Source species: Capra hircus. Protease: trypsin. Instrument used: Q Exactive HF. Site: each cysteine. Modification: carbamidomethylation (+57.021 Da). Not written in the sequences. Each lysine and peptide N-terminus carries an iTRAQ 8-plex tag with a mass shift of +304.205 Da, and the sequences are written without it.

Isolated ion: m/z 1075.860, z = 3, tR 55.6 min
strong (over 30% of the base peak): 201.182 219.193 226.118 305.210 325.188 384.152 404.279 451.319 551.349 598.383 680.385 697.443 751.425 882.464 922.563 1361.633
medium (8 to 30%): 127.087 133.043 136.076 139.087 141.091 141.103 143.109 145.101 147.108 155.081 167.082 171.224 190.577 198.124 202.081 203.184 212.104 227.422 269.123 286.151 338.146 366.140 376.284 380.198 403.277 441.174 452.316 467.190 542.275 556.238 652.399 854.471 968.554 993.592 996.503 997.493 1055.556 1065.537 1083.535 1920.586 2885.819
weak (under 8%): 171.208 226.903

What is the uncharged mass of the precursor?
The calculation (m/z − 1.00728) × 3 returns 3224.558 Da.

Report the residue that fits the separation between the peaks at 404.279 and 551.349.
The difference is 147.070, which corresponds to phenylalanine (F), residue mass 147.068.

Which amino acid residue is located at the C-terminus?
Lysine (K).

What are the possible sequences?
VFEAMNSYDLGCGPGGGDTAPQVFK
Certainty: secure, 99%

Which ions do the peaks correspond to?
internal-GP-28 (127.087) | Imm-C(cam) (133.043) | Imm-Y (136.076) | internal-GP (155.081) | internal-PQ-28 (198.124) | internal-NS (202.081) | internal-PQ (226.118) | internal-GPGG (269.123) | whole tag (305.210) | a1 (376.284) | internal-PGGGD (384.152) | b1 (404.279) | y1 (451.319) | b2 (551.349) | y2 (598.383) | a3 (652.399) | b3 (680.385) | y3 (697.443) | b4 (751.425) | a5 (854.471) | b5 (882.464) | y5 (922.563) | y6 (993.592) | b6 (996.503) | b7-18 (1065.537) | b7 (1083.535) | b9 (1361.633)

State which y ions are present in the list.
y1, y2, y3, y5 and y6.